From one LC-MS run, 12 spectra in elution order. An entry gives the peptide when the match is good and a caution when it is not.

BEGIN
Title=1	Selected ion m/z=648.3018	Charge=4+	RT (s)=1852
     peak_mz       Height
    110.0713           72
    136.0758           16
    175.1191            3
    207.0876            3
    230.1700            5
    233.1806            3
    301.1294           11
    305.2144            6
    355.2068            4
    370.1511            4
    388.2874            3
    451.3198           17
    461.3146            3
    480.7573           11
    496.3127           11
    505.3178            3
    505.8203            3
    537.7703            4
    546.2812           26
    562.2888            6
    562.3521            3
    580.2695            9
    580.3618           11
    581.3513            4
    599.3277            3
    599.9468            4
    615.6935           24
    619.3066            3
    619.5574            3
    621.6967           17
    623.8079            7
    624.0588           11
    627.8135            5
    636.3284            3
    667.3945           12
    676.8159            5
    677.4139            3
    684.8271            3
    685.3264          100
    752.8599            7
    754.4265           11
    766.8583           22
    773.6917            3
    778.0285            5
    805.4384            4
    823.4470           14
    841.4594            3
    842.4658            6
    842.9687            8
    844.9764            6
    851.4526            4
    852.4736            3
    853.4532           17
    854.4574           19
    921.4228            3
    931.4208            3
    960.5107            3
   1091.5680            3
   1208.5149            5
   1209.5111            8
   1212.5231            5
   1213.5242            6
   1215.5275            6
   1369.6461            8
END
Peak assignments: 451.3198 is y1; 580.3618 is y2; 667.3945 is y3; 754.4265 is y4; 921.4228 is y5; 461.3146 is b1; 546.2812 is b6++; 627.8135 is b7++; 1369.6461 is b8; 685.3264 is b8++; 766.8583 is b9++; 562.3521 is y2-H2O; 823.4470 is y5-H3PO4; 960.5107 is y6-H3PO4; 480.7573 is y6-H3PO4++; 562.2888 is y7-H3PO4++; 581.3513 is b2-NH3; 355.2068 is b3-NH3++; 537.7703 is b6-NH3++; 676.8159 is b8-NH3++; 623.8079 is precursor-H3PO4++++; 301.1294 is int. YH; 110.0713 is H immonium; 136.0758 is Y immonium; 305.2144 is tag ion; 624.0588 is precursor-H3PO4++++ iso1
Leading candidate: [TMTpro]-RHQYSDYDYHS[Phospho]SSEK[TMTpro]
Est. probability: 95%
Mass error: -0.1 ppm; Backbone bonds with an ion: 10 of 14; Residues the ladder does not order: H2-D6

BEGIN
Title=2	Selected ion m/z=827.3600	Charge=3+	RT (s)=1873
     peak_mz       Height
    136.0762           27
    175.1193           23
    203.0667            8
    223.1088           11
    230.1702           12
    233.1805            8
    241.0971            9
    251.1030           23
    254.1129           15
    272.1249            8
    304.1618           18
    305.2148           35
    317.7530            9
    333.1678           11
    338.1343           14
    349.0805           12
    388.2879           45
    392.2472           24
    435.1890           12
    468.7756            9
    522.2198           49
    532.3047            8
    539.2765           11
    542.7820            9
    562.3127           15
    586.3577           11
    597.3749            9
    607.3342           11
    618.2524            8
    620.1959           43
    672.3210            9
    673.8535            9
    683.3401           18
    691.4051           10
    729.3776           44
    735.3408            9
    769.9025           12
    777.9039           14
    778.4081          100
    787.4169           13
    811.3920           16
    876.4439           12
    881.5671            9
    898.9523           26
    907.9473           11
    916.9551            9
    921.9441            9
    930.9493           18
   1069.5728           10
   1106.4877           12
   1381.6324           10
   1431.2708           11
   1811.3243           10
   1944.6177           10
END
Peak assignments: 620.1959 is y5; 392.2472 is b1; 539.2765 is b2; 683.3401 is b4; 811.3920 is b5; 930.9493 is b12++; 1106.4877 is b15++; 251.1030 is y2-H2O; 338.1343 is y3-H3PO4; 522.2198 is y5-H3PO4; 532.3047 is b3-CH4SO; 921.9441 is b12-H2O++; 691.4051 is int. SGNK[TMTpro]; 136.0762 is Y immonium; 305.2148 is tag ion
Leading candidate: [TMTpro]-SM[Oxidation]GSQEDDSGNK[TMTpro]PSS[Phospho]YS
Est. probability: 50%
Not ruled out: [TMTpro]-SM[Oxidation]GSQEDDSGNK[TMTpro]PSSYS[Phospho], 20%; [TMTpro]-SM[Oxidation]GSQEDDSGNK[TMTpro]PS[Phospho]SYS, 15%
Localization is not certain.

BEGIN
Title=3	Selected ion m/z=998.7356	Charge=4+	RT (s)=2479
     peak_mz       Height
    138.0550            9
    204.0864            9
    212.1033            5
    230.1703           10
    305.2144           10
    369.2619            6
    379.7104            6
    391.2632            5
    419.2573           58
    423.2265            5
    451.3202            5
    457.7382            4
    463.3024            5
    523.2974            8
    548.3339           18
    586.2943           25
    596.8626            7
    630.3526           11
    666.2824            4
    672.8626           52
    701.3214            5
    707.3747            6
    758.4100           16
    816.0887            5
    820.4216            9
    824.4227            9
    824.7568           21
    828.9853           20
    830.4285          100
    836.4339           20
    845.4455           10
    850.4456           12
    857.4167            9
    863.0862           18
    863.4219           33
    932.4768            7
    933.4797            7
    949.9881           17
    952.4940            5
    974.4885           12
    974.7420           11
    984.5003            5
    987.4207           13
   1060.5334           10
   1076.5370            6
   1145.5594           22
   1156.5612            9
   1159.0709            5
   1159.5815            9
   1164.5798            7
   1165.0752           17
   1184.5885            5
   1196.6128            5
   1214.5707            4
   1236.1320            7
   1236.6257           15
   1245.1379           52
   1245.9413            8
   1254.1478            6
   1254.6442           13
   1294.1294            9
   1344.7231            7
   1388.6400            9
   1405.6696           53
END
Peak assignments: 586.2943 is y5; 701.3214 is y6; 1344.7231 is y9; 672.8626 is y9++; 1294.1294 is y20++; 863.0862 is y20+++; 419.2573 is b1; 630.3526 is b3; 758.4100 is b4; 845.4455 is b5; 932.4768 is b6; 1060.5334 is b7; 1405.6696 is b10; 707.3747 is y10-H3PO4++; 820.4216 is y12-H3PO4++; 1196.6128 is y19-H3PO4++; 1245.1379 is y20-H3PO4++; 1388.6400 is b10-NH3; 391.2632 is a1; 212.1033 is int. PN; 523.2974 is int. PPTAR; 305.2144 is tag ion; 863.4219 is y20+++ iso1; 933.4797 is b6 iso1
Leading candidate: [TMTpro]-NPNQSSQVMDPPTARPTEPES[Phospho]PK[TMTpro]NDREGPQ
Est. probability: 90%
Mass error: +2.6 ppm; Backbone bonds with an ion: 10 of 29; Residues the ladder does not order: P2-N3, V8-D10, P11-S21, P22-N24, R26-Q30

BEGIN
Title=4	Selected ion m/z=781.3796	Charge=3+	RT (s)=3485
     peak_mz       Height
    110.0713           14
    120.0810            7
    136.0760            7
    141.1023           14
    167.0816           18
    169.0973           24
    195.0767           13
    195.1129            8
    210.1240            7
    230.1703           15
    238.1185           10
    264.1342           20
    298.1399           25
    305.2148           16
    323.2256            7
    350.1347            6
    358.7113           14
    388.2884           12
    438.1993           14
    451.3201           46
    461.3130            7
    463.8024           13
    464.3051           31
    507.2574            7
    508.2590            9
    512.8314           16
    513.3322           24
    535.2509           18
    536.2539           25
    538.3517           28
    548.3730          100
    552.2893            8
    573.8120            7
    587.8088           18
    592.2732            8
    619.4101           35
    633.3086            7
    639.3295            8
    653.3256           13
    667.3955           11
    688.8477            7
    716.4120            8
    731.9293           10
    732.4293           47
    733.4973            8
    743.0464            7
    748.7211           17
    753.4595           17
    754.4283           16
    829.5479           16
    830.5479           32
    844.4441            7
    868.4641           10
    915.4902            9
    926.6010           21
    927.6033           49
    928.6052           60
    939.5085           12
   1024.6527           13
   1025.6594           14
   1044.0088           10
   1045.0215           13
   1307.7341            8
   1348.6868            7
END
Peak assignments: 451.3201 is y1; 538.3517 is y2; 667.3955 is y3; 754.4283 is y4; 868.4641 is y5; 939.5085 is y6; 461.3130 is b1; 716.4120 is b3-H3PO4; 358.7113 is b3-H3PO4++; 552.2893 is b7-H3PO4++; 592.2732 is b7-H2O++; 587.8088 is b8-H3PO4++; 653.3256 is b9-H3PO4++; 688.8477 is b10-H3PO4++; 748.7211 is precursor-H3PO4+++; 305.2148 is tag ion
Leading candidate: [TMTpro]-RWS[Phospho]WGGSAMANSESK[TMTpro]
Est. probability: 85%
Not ruled out: [TMTpro]-RWSWGGS[Phospho]AMANSESK[TMTpro], 15%
Localization is not certain.
Mass error: -0.1 ppm; Backbone bonds with an ion: 7 of 14; Residues the ladder does not order: W2-M9

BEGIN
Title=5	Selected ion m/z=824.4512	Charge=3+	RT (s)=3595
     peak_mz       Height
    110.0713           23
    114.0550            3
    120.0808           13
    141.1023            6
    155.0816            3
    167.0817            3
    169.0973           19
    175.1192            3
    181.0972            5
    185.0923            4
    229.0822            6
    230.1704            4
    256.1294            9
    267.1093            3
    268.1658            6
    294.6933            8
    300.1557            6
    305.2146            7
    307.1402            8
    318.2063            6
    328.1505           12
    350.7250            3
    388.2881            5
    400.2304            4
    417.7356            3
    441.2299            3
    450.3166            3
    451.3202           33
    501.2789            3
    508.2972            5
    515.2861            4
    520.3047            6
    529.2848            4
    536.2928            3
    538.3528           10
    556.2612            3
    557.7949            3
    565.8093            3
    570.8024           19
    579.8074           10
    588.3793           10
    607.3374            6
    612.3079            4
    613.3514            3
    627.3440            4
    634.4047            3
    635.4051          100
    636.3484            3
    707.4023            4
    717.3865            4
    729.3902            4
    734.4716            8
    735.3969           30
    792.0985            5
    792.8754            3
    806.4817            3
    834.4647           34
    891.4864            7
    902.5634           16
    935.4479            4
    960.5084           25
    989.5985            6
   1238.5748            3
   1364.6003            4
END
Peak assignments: 451.3202 is y1; 538.3528 is y2; 635.4051 is y3; 318.2063 is y3++; 734.4716 is y4; 902.5634 is y6; 989.5985 is y7; 520.3047 is b3; 607.3374 is b4; 735.3969 is b5; 834.4647 is b6; 891.4864 is b7; 717.3865 is b5-H2O; 960.5084 is b8-H3PO4; 1238.5748 is b10-H2O; 707.4023 is a5; 141.1023 is int. PA-CO; 167.0817 is int. SP-H2O; 169.0973 is int. PA; 185.0923 is int. SP; 256.1294 is int. SPA; 268.1658 is int. PAV; 305.2146 is tag ion
Leading candidate: [TMTpro]-GGTSQVGS[Phospho]PTLLSPAVPSK[TMTpro]
Est. probability: 99%
Mass error: -0.5 ppm; Backbone bonds with an ion: 11 of 18; Residues the ladder does not order: G1-T3, S8-L12, P14-A15

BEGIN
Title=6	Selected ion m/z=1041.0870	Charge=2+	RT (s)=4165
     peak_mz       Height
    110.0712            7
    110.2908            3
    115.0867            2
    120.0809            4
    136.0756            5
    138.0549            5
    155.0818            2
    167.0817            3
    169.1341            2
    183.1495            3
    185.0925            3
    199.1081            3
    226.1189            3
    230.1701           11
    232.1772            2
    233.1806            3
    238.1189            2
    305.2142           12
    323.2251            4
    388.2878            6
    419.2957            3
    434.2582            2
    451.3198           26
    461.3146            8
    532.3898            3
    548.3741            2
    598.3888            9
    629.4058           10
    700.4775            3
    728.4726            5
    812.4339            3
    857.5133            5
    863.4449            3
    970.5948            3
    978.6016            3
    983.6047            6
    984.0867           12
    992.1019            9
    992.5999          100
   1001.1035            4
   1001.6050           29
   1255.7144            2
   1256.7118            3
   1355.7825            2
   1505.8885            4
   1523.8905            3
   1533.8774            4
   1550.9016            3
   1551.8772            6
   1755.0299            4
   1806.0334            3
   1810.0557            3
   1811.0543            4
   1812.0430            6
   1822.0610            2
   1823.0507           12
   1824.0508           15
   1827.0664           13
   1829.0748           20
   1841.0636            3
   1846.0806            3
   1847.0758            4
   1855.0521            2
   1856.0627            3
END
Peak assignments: 451.3198 is y1; 598.3888 is y2; 1255.7144 is y8; 461.3146 is b1; 629.4058 is b3-H3PO4; 728.4726 is b4-H3PO4; 857.5133 is b5-H3PO4; 970.5948 is b6-H3PO4; 532.3898 is a2; 992.1019 is precursor-H3PO4++; 120.0809 is F immonium; 305.2142 is tag ion; 1256.7118 is y8 iso1
Leading candidate: [TMTpro]-RVS[Phospho]VELTNSLFK[TMTpro]
Est. probability: 99%
Mass error: +0.7 ppm; Backbone bonds with an ion: 4 of 11; Residues the ladder does not order: V2-V4, E5-L10

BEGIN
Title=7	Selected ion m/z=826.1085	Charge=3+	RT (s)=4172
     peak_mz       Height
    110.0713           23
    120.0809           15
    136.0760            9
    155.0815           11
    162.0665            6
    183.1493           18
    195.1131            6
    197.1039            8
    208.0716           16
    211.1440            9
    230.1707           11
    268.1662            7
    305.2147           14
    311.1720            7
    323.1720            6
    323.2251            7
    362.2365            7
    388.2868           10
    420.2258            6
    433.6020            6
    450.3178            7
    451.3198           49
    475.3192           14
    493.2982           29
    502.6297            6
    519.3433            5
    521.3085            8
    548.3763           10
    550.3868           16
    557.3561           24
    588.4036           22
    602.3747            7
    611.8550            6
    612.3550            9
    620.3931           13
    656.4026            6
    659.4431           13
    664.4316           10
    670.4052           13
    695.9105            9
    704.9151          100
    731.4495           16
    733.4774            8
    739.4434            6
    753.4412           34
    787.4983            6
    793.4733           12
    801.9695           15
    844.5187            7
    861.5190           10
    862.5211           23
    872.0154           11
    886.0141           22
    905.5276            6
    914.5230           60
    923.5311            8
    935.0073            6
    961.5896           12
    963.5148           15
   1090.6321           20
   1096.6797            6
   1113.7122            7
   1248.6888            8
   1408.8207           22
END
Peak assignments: 451.3198 is y1; 550.3868 is y2; 664.4316 is y3; 793.4733 is y4; 519.3433 is b2; 620.3931 is b3; 733.4774 is b4; 862.5211 is b5; 961.5896 is b6; 1090.6321 is b7; 305.2147 is tag ion
Leading candidate: [TMTpro]-TITLEVEPS[Phospho]DTIENVK[TMTpro]
Est. probability: 55%
Not ruled out: [TMTpro]-TITLEVEPSDT[Phospho]IENVK[TMTpro], 40%
Localization is not certain.

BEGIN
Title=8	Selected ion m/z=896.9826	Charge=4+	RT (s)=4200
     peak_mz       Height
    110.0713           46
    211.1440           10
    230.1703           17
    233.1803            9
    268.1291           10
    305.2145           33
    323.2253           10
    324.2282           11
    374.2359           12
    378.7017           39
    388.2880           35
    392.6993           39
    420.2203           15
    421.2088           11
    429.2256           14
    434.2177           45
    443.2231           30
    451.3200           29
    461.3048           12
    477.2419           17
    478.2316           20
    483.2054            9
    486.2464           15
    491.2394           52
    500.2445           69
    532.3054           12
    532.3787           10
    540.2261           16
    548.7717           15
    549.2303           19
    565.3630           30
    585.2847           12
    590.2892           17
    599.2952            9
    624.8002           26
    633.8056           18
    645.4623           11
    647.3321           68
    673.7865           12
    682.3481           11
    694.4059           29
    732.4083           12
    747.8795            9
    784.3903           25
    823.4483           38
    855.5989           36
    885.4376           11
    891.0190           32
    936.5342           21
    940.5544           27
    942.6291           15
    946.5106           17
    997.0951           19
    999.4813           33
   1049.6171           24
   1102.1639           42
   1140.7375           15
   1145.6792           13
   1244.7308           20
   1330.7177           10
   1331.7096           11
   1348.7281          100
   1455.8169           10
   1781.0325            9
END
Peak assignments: 451.3200 is y1; 565.3630 is y2; 694.4059 is y3; 823.4483 is y4; 936.5342 is y5; 1049.6171 is y6; 1348.7281 is y9; 1781.0325 is y10; 891.0190 is y10++; 940.5544 is y11++; 997.0951 is y12++; 1102.1639 is y14++; 1145.6792 is y15++; 1244.7308 is y17++; 549.2303 is b7++; 1330.7177 is y9-H2O; 1331.7096 is y9-NH3; 532.3054 is b3-H3PO4; 647.3321 is b4-H3PO4; 784.3903 is b5-H3PO4; 392.6993 is b5-H3PO4++; 885.4376 is b6-H3PO4; 443.2231 is b6-H3PO4++; 483.2054 is b6-H2O++; 999.4813 is b7-H3PO4; 500.2445 is b7-H3PO4++; 540.2261 is b7-H2O++; 548.7717 is b8-H3PO4++; 599.2952 is b9-H3PO4++; 747.8795 is b12-H3PO4++; 211.1440 is int. PL; 324.2282 is int. PLL; 532.3787 is int. VK[TMTpro]; 645.4623 is int. LVK[TMTpro]; 855.5989 is int. PLLVK[TMTpro]; 110.0713 is H immonium; 305.2145 is tag ion
Leading candidate: [TMTpro]-T[Phospho]GSDHTNPTSPLLVK[TMTpro]PSDLLEENK[TMTpro]
Est. probability: 55%
Not ruled out: [TMTpro]-TGS[Phospho]DHTNPTSPLLVK[TMTpro]PSDLLEENK[TMTpro], 40%
Localization is not certain.

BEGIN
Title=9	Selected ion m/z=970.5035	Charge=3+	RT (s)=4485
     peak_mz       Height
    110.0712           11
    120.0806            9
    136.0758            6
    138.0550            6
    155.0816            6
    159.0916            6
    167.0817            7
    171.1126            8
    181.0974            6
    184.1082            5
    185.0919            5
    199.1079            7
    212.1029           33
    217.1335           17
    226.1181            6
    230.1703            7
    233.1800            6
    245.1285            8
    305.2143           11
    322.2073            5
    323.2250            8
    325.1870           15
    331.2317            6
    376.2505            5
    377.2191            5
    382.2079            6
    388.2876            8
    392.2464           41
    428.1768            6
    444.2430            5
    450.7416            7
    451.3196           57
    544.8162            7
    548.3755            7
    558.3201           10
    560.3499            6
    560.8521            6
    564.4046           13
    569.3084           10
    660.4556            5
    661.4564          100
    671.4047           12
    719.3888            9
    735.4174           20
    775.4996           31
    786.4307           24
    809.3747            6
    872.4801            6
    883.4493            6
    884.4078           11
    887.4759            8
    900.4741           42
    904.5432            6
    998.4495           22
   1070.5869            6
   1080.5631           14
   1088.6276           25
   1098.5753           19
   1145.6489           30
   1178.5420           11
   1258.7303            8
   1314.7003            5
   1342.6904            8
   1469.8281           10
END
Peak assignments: 451.3196 is y1; 564.4046 is y2; 661.4564 is y3; 331.2317 is y3++; 775.4996 is y4; 904.5432 is y5; 1088.6276 is y7; 544.8162 is y7++; 1145.6489 is y8; 1258.7303 is y9; 1469.8281 is y11; 735.4174 is y11++; 392.2464 is b1; 884.4078 is b5; 998.4495 is b6; 558.3201 is b3-H3PO4; 671.4047 is b4-H3PO4; 786.4307 is b5-H3PO4; 900.4741 is b6-H3PO4; 1098.5753 is b8-H3PO4; 1178.5420 is b8-H2O; 1342.6904 is b10-H3PO4; 155.0816 is int. GP; 167.0817 is int. PS-H2O; 171.1126 is int. LG; 181.0974 is int. PT-H2O; 184.1082 is int. NP-CO; 185.0919 is int. PS; 199.1079 is int. PT; 212.1029 is int. NP; 217.1335 is int. PF-CO; 245.1285 is int. PF; 325.1870 is int. PNL; 382.2079 is int. PNLG; 428.1768 is int. DNPT; 569.3084 is int. PFPNL; 120.0806 is F immonium; 305.2143 is tag ion
Leading candidate: [TMTpro]-SPS[Phospho]LDNPTPFPNLGPSENPLK[TMTpro]
Est. probability: 95%
Mass error: +0.6 ppm; Backbone bonds with an ion: 12 of 20; Residues the ladder does not order: P2-D5, P7-F10, P11-N12, P15-S16

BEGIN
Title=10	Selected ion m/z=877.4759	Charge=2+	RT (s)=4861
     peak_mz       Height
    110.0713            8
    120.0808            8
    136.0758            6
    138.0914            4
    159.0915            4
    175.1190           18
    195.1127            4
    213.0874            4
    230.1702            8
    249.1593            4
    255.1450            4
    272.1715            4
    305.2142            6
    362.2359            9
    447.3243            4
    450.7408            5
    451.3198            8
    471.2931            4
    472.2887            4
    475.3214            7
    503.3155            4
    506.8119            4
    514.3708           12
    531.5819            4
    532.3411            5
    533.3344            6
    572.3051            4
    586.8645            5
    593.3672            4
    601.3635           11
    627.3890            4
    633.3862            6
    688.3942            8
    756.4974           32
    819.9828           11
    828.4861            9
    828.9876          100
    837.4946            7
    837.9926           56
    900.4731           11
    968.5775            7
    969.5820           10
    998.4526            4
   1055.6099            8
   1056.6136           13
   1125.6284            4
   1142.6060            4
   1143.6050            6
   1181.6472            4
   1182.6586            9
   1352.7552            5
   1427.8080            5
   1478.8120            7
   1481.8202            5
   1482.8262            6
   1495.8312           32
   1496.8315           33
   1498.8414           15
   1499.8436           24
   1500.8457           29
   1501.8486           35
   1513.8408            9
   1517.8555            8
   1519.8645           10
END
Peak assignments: 175.1190 is y1; 514.3708 is y4; 756.4974 is y6; 968.5775 is y8; 1055.6099 is y9; 362.2359 is b1; 475.3214 is b2; 532.3411 is b3; 998.4526 is b7; 1181.6472 is y11-H3PO4; 601.3635 is b4-H3PO4; 688.3942 is b5-H3PO4; 900.4731 is b7-H3PO4; 1142.6060 is b9-H3PO4; 447.3243 is a2; 828.4861 is precursor-H3PO4++; 305.2142 is tag ion
Leading candidate: [TMTpro]-GLGS[Phospho]SPDLELLLR
Est. probability: 95%
Not ruled out: [TMTpro]-GLGSS[Phospho]PDLELLLR, 5%
Localization is not certain.
Mass error: +1.4 ppm; Backbone bonds with an ion: 8 of 12; Residues the ladder does not order: P6-D7, L8-E9

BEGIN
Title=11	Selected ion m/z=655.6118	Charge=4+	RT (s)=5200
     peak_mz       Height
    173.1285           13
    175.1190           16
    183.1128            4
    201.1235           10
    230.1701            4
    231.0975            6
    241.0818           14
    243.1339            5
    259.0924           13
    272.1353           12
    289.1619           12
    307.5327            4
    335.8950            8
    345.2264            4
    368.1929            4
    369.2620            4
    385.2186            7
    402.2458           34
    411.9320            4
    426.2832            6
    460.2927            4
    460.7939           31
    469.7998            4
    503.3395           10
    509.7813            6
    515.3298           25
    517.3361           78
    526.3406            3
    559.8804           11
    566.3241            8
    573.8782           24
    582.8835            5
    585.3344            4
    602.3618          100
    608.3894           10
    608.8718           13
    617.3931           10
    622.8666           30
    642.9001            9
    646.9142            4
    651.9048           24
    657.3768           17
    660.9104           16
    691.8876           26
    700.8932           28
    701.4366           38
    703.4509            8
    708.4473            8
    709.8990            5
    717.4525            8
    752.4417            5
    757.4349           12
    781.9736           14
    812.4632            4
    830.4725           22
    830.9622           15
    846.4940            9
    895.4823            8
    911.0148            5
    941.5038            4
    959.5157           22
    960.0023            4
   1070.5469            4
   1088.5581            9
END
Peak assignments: 175.1190 is y1; 289.1619 is y2; 402.2458 is y3; 515.3298 is y4; 602.3618 is y5; 701.4366 is y6; 830.4725 is y7; 959.5157 is y8; 1088.5581 is y9; 369.2620 is b1++; 426.2832 is b2++; 509.7813 is b3++; 566.3241 is b4++; 622.8666 is b5++; 709.8990 is b7++; 830.9622 is b9++; 895.4823 is b10++; 960.0023 is b11++; 272.1353 is y2-NH3; 385.2186 is y3-NH3; 585.3344 is y5-NH3; 812.4632 is y7-H2O; 941.5038 is y8-H2O; 1070.5469 is y9-H2O; 460.7939 is b3-H3PO4++; 517.3361 is b4-H3PO4++; 573.8782 is b5-H3PO4++; 617.3931 is b6-H3PO4++; 657.3768 is b6-H2O++; 660.9104 is b7-H3PO4++; 700.8932 is b7-H2O++; 717.4525 is b8-H3PO4++; 757.4349 is b8-H2O++; 781.9736 is b9-H3PO4++; 846.4940 is b10-H3PO4++; 911.0148 is b11-H3PO4++; 173.1285 is int. IS-CO; 183.1128 is int. IS-H2O; 201.1235 is int. IS; 231.0975 is int. EE-CO; 241.0818 is int. EE-H2O; 243.1339 is int. LE; 259.0924 is int. EE
Leading candidate: [TMTpro]-K[TMTpro]NS[Phospho]LISSLEEEVSILNR
Est. probability: 99%
Mass error: +0.1 ppm; Backbone bonds with an ion: 15 of 16; Residues the ladder does not order: none

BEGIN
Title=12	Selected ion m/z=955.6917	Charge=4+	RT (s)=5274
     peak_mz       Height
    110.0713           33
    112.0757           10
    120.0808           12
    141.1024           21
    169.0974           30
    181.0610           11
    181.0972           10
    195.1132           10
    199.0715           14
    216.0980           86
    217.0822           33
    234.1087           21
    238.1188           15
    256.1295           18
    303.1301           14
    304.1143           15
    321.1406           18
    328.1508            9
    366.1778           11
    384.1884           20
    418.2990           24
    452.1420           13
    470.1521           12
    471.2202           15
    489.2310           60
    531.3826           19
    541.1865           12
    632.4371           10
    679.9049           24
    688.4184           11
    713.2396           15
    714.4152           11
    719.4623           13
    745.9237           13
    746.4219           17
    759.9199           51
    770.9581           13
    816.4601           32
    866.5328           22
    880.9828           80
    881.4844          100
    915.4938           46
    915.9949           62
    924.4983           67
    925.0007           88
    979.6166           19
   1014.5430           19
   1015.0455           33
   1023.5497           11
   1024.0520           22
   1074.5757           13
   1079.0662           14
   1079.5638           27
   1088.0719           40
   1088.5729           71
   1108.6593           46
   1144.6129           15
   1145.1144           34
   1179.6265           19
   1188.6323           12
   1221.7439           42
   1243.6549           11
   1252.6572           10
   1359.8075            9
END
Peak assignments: 234.1087 is y2; 321.1406 is y3; 489.2310 is y5; 418.2990 is b1; 531.3826 is b2; 632.4371 is b3; 719.4623 is b4; 866.5328 is b5; 979.6166 is b6; 1108.6593 is b7; 1221.7439 is b8; 679.9049 is b9++; 759.9199 is b10++; 816.4601 is b11++; 880.9828 is b12++; 924.4983 is b13++; 1023.5497 is b15++; 1088.0719 is b16++; 1144.6129 is b17++; 216.0980 is y2-H2O; 217.0822 is y2-NH3; 303.1301 is y3-H2O; 304.1143 is y3-NH3; 471.2202 is y5-H2O; 915.4938 is b13-H2O++; 1014.5430 is b15-H2O++; 1079.0662 is b16-H2O++; 1243.6549 is b19-NH3++; 141.1024 is int. PA-CO; 169.0974 is int. PA; 238.1188 is int. PAS-H2O; 256.1295 is int. PAS; 328.1508 is int. PTE; 384.1884 is int. PASQ; 110.0713 is H immonium; 120.0808 is F immonium; 881.4844 is b12++ iso1; 915.9949 is b13-H2O++ iso1; 925.0007 is b13++ iso1; 1015.0455 is b15-H2O++ iso1; 1024.0520 is b15++ iso1; 1079.5638 is b16-H2O++ iso1; 1088.5729 is b16++ iso1; 1145.1144 is b17++ iso1
Leading candidate: [TMTpro]-LITSFLELHC[Carbamidomethyl]LESPTELSQSSDS[Phospho]EAGDPASQS
Est. probability: 20%
Not ruled out: [TMTpro]-LITSFLELHC[Carbamidomethyl]LESPTELSQSS[Phospho]DSEAGDPASQS, 20%; [TMTpro]-LITSFLELHC[Carbamidomethyl]LESPTELSQS[Phospho]SDSEAGDPASQS, 20%; [TMTpro]-LITSFLELHC[Carbamidomethyl]LESPTELS[Phospho]QSSDSEAGDPASQS, 20%
Localization is not certain.

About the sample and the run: The sample under study is from Homo sapiens. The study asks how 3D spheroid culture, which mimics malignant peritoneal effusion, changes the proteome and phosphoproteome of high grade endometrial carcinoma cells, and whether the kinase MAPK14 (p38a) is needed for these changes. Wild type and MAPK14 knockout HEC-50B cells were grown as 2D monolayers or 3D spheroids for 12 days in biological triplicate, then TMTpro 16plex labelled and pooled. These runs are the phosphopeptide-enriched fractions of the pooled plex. Experimental condition: strain: HEC-50B; material: cells; time: 12 days culture; extract: phosphopeptides (Fe-NTA enrichment); mixed conditions: wild type and MAPK14 knockout, 2D monolayer and 3D spheroid; fraction: 2. Proteolysis was carried out with trypsin. Instrument: Orbitrap Exploris 480, HCD.